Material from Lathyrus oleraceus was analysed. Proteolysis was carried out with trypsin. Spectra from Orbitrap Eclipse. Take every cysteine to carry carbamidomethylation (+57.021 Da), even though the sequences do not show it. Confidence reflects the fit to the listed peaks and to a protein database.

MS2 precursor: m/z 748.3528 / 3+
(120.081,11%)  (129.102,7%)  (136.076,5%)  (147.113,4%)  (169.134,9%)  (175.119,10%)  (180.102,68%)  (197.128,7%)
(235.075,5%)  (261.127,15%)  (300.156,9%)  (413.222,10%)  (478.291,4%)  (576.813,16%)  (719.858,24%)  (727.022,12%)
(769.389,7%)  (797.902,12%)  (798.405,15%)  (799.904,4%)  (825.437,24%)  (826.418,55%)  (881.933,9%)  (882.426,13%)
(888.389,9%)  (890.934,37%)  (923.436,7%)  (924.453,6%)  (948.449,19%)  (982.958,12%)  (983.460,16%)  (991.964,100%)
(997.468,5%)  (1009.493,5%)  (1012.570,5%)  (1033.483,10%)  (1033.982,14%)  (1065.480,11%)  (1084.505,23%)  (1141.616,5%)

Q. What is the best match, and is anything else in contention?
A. IM(+15.99)SDEGGVGNDLVDFAEFRR, almost certain

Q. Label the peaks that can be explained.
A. 120.081 [imm(F)], 175.119 [y1], 197.128 [b2-CH4SO], 235.075 [internal M(+15.99)S], 261.127 [b2], 413.222 [y6++], 478.291 [y3], 576.813 [y9++], 719.858 [y12++], 727.022 [prec-CH4SO+++], 769.389 [y13++], 797.902 [y14++], 798.405 [y14++ iso1], 825.437 [y6], 826.418 [y15++], 881.933 [y16-H2O++], 882.426 [y16-NH3++], 890.934 [y16++], 923.436 [y7-NH3], 948.449 [y17++], 982.958 [y18-H2O++], 983.460 [y18-NH3++], 991.964 [y18++], 1033.483 [y19-CH4SO++], 1033.982 [y19-CH4SO++ iso1], 1065.480 [y19++]